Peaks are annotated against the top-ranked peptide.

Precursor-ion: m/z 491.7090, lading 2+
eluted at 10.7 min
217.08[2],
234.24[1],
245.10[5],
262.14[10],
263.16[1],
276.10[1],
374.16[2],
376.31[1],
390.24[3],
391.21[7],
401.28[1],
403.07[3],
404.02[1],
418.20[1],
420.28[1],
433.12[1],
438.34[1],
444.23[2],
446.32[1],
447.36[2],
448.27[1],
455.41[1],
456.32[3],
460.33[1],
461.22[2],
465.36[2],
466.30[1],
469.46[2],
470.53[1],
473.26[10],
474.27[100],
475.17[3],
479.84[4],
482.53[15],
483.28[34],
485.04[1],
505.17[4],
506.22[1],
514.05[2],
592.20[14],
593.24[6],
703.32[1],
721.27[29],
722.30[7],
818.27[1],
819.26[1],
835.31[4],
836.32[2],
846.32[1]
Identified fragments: 390.24 y3+ | 505.17 y4+ | 592.20 y5+ | 721.27 y6+ | 835.31 y7+ | 262.14 b2+ | 391.21 b3+ | 593.24 b5+ | 836.32 b7+ | 245.10 b2-NH3+ | 482.53 prec-H2O++ | 506.22 y4+ isotope | 722.30 y6+ isotope
Putative IDs: {"FNESDNEK": "99%"}
Mods: none
Elemental formula: C40H59N11O18
Calculated monoisotopic mass: 981.4040 Da
Mass error: -0.5 ppm
Bond coverage: 6 of 7
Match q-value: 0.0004
Observed mass: 981.403 Da

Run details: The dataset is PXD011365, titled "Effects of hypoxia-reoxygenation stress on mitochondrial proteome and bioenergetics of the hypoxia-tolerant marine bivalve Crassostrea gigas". Organism(s): Magallana gigas. Experimental condition: material: gill mitochondria; extract: phosphoprotein-enriched mitochondrial proteins. The digestion used trypsin. The data were collected using CID fragmentation. Expect fragment mass errors of up to 0.5 m/z.